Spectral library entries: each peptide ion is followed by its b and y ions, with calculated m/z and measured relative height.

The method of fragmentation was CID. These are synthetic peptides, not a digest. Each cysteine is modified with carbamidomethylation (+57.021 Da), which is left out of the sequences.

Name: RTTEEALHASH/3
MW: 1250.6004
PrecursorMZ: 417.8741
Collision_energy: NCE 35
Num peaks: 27
129.582 2 b2(2+)
156.077 29 y1
226.106 85 y4(2+)
243.109 25 y2
244.627 3 b4(2+)
258.156 3 b2
282.648 33 y5(2+)
309.148 7 b5(2+)
314.146 56 y3
318.167 55 y6(2+)
344.667 8 b6(2+)
359.204 10 b3
382.688 35 y7(2+)
401.209 24 b7(2+)
447.209 2 y8(2+)
451.205 96 y4
469.738 62 b8(2+)
488.246 98 b4
497.733 8 y9(2+)
505.257 44 b9(2+)
548.257 54 y10(2+)
564.289 29 y5
617.289 73 b5
635.326 14 y6
688.326 100 b6
764.369 1 y7
801.410 59 b7

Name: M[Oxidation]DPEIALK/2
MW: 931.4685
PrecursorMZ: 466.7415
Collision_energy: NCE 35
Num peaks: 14
147.113 4 y1
260.197 5 y2
263.070 36 b2
331.234 12 y3
335.710 20 y6(2+)
360.122 1 b3
444.318 8 y4
489.165 3 b4
573.361 5 y5
602.249 5 b5
670.413 100 y6
673.286 4 b6
785.440 6 y7
786.370 8 b7

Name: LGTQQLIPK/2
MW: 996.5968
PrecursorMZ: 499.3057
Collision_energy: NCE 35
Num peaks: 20
147.113 3 y1
171.113 1 b2
235.670 1 y4(2+)
244.166 100 y2
272.160 3 b3
299.700 2 y5(2+)
357.250 19 y3
363.729 2 y6(2+)
400.219 3 b4
414.253 15 y7(2+)
442.764 7 y8(2+)
470.334 15 y4
528.278 3 b5
598.392 11 y5
641.362 13 b6
726.451 11 y6
754.446 76 b7
827.499 5 y7
851.499 4 b8
884.520 7 y8

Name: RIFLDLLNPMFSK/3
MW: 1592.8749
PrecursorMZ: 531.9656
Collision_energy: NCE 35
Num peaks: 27
234.145 6 y2
256.630 1 y4(2+)
270.192 2 b2
305.157 16 y5(2+)
323.190 4 b5(2+)
362.178 27 y6(2+)
379.732 15 b6(2+)
381.213 6 y3
417.261 9 b3
418.720 16 y7(2+)
436.274 100 b7(2+)
475.262 18 y8(2+)
493.295 52 b8(2+)
512.254 19 y4
541.821 2 b9(2+)
589.318 2 y10(2+)
607.342 3 b10(2+)
609.307 56 y5
645.372 21 b5
662.852 3 y11(2+)
680.876 4 b11(2+)
723.349 77 y6
724.392 38 b12(2+)
758.456 55 b6
836.433 13 y7
871.540 19 b7
985.583 5 b8

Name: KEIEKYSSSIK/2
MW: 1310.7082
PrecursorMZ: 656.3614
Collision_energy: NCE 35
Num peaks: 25
258.145 10 b2
260.197 3 y2
347.229 4 y3
371.229 12 b3
406.729 4 y7(2+)
434.261 7 y4
471.251 2 y8(2+)
483.251 6 b8(2+)
500.271 16 b4
521.293 21 y5
526.767 1 b9(2+)
527.793 16 y9(2+)
583.309 68 b10(2+)
592.314 100 y10(2+)
628.366 20 b5
684.356 47 y6
791.430 7 b6
812.451 45 y7
878.462 6 b7
941.494 42 y8
965.494 3 b8
1052.526 7 b9
1054.578 61 y9
1165.610 30 b10
1183.620 34 y10

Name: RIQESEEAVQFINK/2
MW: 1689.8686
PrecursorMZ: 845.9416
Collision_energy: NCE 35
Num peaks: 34
261.156 18 y2
374.240 16 y3
398.251 6 b3
410.240 1 y7(2+)
436.709 4 b7(2+)
472.228 22 b8(2+)
521.308 42 y4
527.294 18 b4
582.798 1 y10(2+)
585.791 12 b10(2+)
614.326 7 b5
647.320 3 y11(2+)
649.367 20 y5
659.325 40 b11(2+)
711.349 2 y12(2+)
715.867 4 b12(2+)
743.368 26 b6
748.435 16 y6
767.891 2 y13(2+)
772.889 5 b13(2+)
819.472 20 y7
872.411 39 b7
943.448 62 b8
948.515 14 y8
1042.516 100 b9
1077.557 1 y9
1164.589 14 y10
1170.575 96 b10
1293.632 3 y11
1317.643 71 b11
1421.691 1 y12
1430.727 81 b12
1534.775 3 y13
1544.770 19 b13

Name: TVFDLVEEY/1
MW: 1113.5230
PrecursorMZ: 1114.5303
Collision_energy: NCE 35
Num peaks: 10
440.166 1 y3
463.219 3 b4
539.235 3 y4
576.303 16 b5
652.319 2 y5
675.371 39 b6
767.346 1 y6
804.414 42 b7
914.414 19 y7
933.456 100 b8

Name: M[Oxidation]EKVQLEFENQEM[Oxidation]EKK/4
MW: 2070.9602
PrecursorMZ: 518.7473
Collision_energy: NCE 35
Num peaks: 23
275.208 10 y2
277.085 3 b2
340.668 3 y5(2+)
373.199 7 b6(2+)
400.185 7 y9(3+)
404.250 7 y3
437.721 10 b7(2+)
443.199 3 y10(3+)
461.719 13 y7(2+)
480.894 10 y11(3+)
511.255 3 b8(2+)
526.240 7 y8(2+)
551.286 3 y4
556.603 3 y13(3+)
575.776 3 b9(2+)
599.774 100 y9(2+)
632.307 13 b5
642.625 10 b15(3+)
664.295 57 y10(2+)
680.328 7 y5
720.837 40 y11(2+)
745.391 3 b6
761.348 7 b12(2+)

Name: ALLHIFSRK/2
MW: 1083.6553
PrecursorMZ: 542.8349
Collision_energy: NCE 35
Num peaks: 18
185.128 9 b2
298.213 4 b3
303.214 3 y2
390.246 19 y3
391.732 10 b7(2+)
394.232 83 y6(2+)
435.271 51 b4
450.774 85 y7(2+)
469.782 33 b8(2+)
507.316 16 y8(2+)
537.314 51 y4
548.355 19 b5
650.398 100 y5
695.424 13 b6
782.456 3 b7
787.457 56 y6
900.541 15 y7
938.557 9 b8

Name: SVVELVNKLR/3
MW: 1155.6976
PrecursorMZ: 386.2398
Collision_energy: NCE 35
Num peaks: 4
187.108 9 b2
371.750 1 y6(2+)
436.272 4 y7(2+)
485.806 100 y8(2+)

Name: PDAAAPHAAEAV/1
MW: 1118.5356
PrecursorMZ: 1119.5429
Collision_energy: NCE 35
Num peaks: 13
460.240 3 y5
523.251 2 b6
597.299 7 y6
660.310 16 b7
694.352 75 y7
731.347 30 b8
765.389 18 y8
802.384 40 b9
836.426 6 y9
907.463 53 y10
931.427 87 b10
1002.464 100 b11
1022.490 3 y11